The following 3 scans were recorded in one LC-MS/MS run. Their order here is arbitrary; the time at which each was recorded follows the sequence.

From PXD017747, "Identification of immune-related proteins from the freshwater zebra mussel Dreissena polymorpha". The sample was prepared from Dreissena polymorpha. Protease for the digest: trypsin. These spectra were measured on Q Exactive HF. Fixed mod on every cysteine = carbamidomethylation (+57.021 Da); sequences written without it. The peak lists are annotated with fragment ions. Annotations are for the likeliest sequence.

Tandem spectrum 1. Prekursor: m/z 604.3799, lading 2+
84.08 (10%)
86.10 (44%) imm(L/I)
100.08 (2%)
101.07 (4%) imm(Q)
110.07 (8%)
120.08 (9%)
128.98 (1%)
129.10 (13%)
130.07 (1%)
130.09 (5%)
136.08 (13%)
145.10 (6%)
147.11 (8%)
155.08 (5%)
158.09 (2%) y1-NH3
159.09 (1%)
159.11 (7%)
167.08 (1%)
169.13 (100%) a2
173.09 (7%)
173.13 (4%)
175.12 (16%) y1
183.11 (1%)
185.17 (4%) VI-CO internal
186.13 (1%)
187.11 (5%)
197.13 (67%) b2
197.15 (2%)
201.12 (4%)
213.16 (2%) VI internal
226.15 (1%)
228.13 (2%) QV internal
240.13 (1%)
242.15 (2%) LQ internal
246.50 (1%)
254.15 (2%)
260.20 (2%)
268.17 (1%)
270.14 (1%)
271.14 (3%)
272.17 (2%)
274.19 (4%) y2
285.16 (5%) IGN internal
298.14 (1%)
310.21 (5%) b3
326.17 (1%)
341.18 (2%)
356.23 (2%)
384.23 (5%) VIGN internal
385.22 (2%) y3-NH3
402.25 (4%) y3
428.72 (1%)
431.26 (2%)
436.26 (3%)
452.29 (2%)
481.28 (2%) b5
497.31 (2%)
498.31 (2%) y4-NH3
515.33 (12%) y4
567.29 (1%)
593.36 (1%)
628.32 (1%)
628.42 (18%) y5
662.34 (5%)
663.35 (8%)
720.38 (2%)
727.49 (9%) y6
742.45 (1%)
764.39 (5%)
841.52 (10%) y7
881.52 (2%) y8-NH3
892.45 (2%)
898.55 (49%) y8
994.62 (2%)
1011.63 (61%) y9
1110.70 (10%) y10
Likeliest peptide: PVIGNVLLQVR
Reliability: 0.99
Alternatives: n/a
RT: 73.0 min

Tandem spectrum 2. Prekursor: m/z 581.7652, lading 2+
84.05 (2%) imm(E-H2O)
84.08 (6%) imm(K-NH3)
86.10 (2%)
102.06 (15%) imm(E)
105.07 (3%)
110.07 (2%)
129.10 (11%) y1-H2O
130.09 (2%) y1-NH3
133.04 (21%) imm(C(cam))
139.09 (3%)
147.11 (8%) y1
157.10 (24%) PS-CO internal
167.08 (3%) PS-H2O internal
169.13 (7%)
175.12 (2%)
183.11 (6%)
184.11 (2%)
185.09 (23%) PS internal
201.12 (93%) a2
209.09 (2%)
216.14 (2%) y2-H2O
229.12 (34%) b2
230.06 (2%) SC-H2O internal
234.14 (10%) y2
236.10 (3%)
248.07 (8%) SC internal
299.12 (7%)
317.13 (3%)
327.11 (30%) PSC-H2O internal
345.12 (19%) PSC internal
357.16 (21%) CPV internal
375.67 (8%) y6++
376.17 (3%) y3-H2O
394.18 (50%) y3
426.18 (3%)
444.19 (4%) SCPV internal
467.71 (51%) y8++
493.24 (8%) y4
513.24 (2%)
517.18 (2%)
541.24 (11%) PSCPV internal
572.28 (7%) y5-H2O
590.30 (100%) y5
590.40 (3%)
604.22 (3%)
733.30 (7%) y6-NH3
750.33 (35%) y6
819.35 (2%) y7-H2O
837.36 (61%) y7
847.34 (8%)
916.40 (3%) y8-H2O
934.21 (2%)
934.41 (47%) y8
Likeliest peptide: VEPSCPVCSK
Reliability: 0.99
Alternatives: n/a
RT: 23.7 min

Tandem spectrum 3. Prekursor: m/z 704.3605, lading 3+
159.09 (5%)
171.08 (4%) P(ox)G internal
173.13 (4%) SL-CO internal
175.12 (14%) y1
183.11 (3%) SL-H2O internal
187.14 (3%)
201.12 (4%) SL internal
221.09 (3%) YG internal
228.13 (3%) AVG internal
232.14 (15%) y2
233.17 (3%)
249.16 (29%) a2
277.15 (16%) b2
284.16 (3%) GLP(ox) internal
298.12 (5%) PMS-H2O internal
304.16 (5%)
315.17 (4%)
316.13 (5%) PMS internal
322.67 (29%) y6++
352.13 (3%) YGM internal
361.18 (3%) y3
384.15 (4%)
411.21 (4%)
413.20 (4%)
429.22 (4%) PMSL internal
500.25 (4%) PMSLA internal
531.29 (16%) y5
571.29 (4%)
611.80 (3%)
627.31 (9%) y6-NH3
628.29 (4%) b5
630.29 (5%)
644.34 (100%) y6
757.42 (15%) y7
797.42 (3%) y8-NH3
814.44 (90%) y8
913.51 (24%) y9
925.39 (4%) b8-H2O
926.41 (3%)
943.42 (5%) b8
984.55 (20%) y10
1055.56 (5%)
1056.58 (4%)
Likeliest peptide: LYYGMPMSLAAVGLP(ox)GLEGR
Reliability: 0.90
Alternatives: n/a
RT: 86.3 min